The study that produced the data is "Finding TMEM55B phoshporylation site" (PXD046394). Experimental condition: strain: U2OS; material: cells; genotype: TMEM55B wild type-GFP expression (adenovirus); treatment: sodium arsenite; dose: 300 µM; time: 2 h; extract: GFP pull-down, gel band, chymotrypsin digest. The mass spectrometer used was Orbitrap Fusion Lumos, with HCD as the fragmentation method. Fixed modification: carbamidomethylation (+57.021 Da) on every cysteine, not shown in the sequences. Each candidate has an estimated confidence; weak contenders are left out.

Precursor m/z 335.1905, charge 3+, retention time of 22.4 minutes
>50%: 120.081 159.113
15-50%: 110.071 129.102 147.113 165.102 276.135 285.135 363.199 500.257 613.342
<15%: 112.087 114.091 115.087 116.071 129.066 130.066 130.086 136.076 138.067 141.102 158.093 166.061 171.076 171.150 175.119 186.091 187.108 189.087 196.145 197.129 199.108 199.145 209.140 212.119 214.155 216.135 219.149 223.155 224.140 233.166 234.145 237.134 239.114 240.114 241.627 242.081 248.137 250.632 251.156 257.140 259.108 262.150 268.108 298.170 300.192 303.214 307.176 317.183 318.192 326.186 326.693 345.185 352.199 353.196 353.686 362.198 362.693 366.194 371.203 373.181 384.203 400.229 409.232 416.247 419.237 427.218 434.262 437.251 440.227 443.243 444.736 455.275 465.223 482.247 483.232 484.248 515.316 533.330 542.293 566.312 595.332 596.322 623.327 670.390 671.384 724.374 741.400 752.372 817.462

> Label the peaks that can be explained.
147.113 (y1 +K); 234.145 (y2 +S); 434.262 (y4 +VT); 533.330 (y5 +V); 670.390 (y6 +H); 817.462 (y7 +F); 409.232 (y7²⁺); 187.108 (b2 +SV); 129.102 (y1-H2O); 130.086 (y1-NH3); 216.135 (y2-H2O); 317.183 (y3-H2O); 416.247 (y4-H2O); 515.316 (y5-H2O); 326.693 (y6-H2O²⁺); 400.229 (y7-H2O²⁺); 326.186 (b6-H2O²⁺); 159.113 (a2); 171.076 (int. TS-H2O); 171.150 (int. VV-CO); 189.087 (int. TS); 199.145 (int. VV); 209.140 (int. HV-CO); 237.134 (int. HV); 257.140 (int. FH-CO); 285.135 (int. FH); 300.192 (int. VVT); 384.203 (int. VFH); 437.251 (int. HVVT); 110.071 (H immonium); 120.081 (F immonium)

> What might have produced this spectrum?
SVFHVVTSK (prob. 99%)

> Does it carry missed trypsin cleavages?
The peptide contains none.

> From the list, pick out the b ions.
b2.

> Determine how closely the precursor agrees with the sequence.
Calculated m/z 335.1906 implies an error of -0.2 ppm.